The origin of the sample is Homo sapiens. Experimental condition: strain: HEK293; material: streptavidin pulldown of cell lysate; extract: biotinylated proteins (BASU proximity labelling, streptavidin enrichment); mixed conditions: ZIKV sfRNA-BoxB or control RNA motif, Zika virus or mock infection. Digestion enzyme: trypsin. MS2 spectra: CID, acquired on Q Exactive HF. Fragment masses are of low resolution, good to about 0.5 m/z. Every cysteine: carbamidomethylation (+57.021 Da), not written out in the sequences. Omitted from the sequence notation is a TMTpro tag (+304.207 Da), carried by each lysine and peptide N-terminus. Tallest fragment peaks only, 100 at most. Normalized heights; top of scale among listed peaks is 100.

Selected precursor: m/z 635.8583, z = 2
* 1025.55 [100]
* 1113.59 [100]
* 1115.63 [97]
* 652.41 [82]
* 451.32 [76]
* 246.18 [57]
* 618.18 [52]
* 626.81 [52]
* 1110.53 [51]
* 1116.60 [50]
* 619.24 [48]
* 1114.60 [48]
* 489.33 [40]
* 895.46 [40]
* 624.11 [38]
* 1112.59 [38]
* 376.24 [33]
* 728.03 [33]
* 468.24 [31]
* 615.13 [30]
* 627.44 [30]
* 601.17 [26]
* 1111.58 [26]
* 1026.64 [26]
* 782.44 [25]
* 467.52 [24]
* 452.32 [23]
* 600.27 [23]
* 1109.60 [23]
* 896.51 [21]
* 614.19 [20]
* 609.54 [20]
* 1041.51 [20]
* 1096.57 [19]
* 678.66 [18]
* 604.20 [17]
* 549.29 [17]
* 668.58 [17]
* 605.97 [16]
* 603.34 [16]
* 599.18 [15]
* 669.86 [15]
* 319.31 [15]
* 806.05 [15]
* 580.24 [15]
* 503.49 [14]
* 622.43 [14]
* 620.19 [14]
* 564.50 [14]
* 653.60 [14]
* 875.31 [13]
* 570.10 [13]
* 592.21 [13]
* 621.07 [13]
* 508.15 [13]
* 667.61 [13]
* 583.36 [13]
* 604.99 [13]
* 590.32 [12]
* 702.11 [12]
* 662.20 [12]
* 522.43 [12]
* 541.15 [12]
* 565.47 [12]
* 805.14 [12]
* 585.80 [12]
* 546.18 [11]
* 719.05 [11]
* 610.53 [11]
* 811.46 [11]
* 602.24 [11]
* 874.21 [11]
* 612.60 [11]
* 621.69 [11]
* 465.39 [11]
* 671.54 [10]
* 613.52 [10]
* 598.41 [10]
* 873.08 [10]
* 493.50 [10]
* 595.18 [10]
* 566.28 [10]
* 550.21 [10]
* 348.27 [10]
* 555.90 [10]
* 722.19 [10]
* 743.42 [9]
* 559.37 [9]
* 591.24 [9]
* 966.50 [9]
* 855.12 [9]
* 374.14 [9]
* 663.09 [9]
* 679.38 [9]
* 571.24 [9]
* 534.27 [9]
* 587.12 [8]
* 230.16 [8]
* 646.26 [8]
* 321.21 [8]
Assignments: 246.18 y2; 348.27 a1; 376.24 b1; 489.33 b2; 626.81 prec-H2O++; 652.41 b3; 653.60 b3 iso1; 782.44 y6; 895.46 y7; 1025.55 b6; 1026.64 b6 iso1; 1096.57 b7
Candidate: ALYPFEAR (near certain)
Modified residues: only the fixed ones
Formula: C54[13C]7H92N12[15N]2O15
Matched intensity: 23%
Backbone bonds with an ion: 5 of 7
Protein: Intersectin-2 (ITSN2, Q9NZM3)
Position in protein: 764-771
Protein's organism: Homo sapiens
Measured neutral mass: 1269.702 Da